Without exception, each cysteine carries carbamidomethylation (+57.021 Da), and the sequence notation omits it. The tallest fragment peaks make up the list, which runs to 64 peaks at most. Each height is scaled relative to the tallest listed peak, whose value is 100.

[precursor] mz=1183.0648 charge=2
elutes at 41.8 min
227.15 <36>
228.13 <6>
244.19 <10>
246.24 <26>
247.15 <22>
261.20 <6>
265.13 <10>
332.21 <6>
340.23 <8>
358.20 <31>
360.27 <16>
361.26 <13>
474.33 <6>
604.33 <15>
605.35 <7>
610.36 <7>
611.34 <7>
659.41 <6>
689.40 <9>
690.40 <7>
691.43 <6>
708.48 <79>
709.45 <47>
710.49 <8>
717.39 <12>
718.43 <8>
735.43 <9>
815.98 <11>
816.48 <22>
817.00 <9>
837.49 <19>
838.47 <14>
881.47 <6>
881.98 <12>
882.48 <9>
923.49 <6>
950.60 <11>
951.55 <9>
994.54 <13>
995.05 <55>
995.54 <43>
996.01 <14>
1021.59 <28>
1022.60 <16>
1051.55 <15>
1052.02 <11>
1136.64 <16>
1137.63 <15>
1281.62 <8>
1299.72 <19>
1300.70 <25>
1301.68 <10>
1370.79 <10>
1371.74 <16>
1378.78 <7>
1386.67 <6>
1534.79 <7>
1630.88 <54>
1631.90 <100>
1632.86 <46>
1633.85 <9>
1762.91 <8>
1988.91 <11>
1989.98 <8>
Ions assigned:
- y2 +AR, 246.24
- y3 +D, 361.26
- y4 +I, 474.33
- y5 +H, 611.34
- y6 +P, 708.48
- y7 +E, 837.49
- y8 +L, 950.60
- y9 +A, 1021.59
- y10 +D, 1136.64
- y11 +Y, 1299.72
- y12 +A, 1370.79
- y14 +PY, 1630.88
- y14 2+, 815.98
- y15 2+ +M, 881.47
- y17 2+ +PE, 994.54
- b2 +YT, 265.13
- b5 +LPE, 604.33
- b6 +M, 735.43
- b8 +PY, 995.54
- y11-H2O, 1281.62
- b3-H2O, 360.27
- b6-H2O, 717.39
- b5 13C, 605.35
- y6 13C, 709.45
- y9 13C, 1022.60
Assignment: YTLPEMPYAYDALEPHIDAR
Reliability: 0.99
Formula: C108H157N25O33S
Calculated mass: 2364.1096 Da
Matched intensity: 45%
Protein match: Superoxide dismutase (Nmar_0394, A9A591)
Organism: Nitrosopumilus maritimus
Observed mass: 2364.115 Da

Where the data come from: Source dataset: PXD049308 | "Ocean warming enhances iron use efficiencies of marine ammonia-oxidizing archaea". Taxon: Nitrosopumilus maritimus SCM1. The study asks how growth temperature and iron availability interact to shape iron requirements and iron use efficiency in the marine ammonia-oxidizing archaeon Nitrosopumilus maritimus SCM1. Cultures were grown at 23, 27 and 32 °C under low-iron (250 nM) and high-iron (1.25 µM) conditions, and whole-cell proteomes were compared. Digestion enzyme: trypsin. What were the spectra measured on? Orbitrap Fusion. Fragments were measured at unit resolution, so match them within 0.5 m/z.